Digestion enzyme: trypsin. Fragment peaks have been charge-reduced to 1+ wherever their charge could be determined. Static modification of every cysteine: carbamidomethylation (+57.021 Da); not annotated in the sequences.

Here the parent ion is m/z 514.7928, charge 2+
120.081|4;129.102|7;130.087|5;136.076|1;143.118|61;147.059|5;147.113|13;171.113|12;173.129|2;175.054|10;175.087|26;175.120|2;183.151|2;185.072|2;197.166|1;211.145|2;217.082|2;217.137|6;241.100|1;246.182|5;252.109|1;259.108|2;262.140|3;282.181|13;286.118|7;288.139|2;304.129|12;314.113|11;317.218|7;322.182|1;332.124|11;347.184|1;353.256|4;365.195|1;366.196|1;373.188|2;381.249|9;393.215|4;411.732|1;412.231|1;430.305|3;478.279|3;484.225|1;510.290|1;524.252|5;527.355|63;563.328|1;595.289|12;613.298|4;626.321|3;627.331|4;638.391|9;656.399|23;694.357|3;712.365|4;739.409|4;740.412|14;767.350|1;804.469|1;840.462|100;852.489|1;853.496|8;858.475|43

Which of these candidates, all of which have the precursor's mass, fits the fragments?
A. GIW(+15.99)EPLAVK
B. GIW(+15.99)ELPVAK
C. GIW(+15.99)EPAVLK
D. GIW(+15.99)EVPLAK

The answer is A, GIW(+15.99)EPLAVK. Looking at matched b and y ions, we get 10 for A, 8 for B, 7 for C and 6 for D.

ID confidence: probable, 90%
Explained peaks:
ion	m/z
y1-18	129.102
y1-17	130.087
a2	143.118
y1	147.113
b2	171.113
internal PL-28	183.151
internal PL	211.145
y2	246.182
internal PLA	282.181
internal W(+15.99)E-28	304.129
internal W(+15.99)E-18	314.113
y3	317.218
internal W(+15.99)E	332.124
b3	373.188
internal PLAV	381.249
y4	430.305
b4-18	484.225
y5	527.355
y6-18	638.391
y6	656.399
b6-18	694.357
b6	712.365
y7-18	840.462
y7	858.475